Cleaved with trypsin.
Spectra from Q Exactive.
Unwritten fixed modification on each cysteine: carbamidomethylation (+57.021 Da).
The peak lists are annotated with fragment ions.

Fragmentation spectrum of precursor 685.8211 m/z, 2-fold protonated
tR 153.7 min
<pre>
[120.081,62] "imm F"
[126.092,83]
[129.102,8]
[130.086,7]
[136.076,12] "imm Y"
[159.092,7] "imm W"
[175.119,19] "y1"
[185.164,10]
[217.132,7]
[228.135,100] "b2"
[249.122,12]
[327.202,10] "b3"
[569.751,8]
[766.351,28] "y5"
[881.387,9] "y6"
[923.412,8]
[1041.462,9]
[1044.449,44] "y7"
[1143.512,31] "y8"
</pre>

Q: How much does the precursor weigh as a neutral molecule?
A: A neutral mass of 1369.628 Da follows from (m/z − 1.00728) × 2.

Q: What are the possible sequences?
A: [+42.0106]-GKVYDWFEER (95%)

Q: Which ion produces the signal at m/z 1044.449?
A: Identity of m/z 1044.449: y7 - the last 7 residues (YDWFEER), charge 1+.

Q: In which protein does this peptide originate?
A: Cytochrome b6 (petB, A0T0T6, Thalassiosira pseudonana), residues 2 to 11 (other genes whose proteins hold it: 1).